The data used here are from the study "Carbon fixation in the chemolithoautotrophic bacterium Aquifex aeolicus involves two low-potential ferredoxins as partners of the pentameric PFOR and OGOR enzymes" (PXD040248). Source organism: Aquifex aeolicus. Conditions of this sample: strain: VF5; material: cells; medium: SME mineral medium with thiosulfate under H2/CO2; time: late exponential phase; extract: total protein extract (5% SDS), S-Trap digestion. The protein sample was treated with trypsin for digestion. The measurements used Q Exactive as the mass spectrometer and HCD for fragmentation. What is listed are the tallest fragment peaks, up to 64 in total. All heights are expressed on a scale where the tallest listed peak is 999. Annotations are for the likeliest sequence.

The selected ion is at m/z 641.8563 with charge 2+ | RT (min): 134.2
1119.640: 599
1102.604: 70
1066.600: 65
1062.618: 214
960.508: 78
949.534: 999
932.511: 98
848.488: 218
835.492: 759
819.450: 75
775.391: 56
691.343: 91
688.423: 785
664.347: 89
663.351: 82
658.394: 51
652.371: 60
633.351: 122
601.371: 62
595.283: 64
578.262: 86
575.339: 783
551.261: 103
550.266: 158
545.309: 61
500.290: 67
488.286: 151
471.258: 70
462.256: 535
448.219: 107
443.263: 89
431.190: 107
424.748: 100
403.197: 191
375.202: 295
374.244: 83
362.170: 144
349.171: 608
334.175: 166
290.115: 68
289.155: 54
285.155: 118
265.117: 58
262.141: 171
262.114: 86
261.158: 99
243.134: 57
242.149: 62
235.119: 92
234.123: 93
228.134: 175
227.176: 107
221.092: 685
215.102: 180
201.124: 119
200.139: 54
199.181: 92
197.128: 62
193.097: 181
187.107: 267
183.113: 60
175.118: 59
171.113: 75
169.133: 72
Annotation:
ion	m/z
y2	262.141
y3	349.171
y4	462.256
y5	575.339
y6	688.423
y7	835.492
y8	949.534
y9	1062.618
y10	1119.640
b2	221.092
b3	334.175
b4	448.219
b5	595.283
y8-NH3	932.511
y10-NH3	1102.604
b4-NH3	431.190
b5-NH3	578.262
b6-NH3	691.343
a2	193.097
int GL	171.113
int LS-H2O	183.113
int IL-CO	199.181
int LN-CO	200.139
int LS	201.124
int IL	227.176
int LN	228.134
int FI	261.158
int GLN	285.155
int FIL	374.244
int LNF	375.202
int LNFI	488.286
Matches:
  YGLNFILLSDK: 99%
Chemical formula: C61H95N13O17
Theoretical neutral mass: 1281.6969 Da
Precursor error: +0.9 ppm
Intensity explained: 73%
Bond coverage: 9 of 10
Protein match: thioredoxin-dependent peroxiredoxin (aq_495, O66785)
Precursor neutral mass: 1281.698 Da
Residues the ladder does not order: D10-K11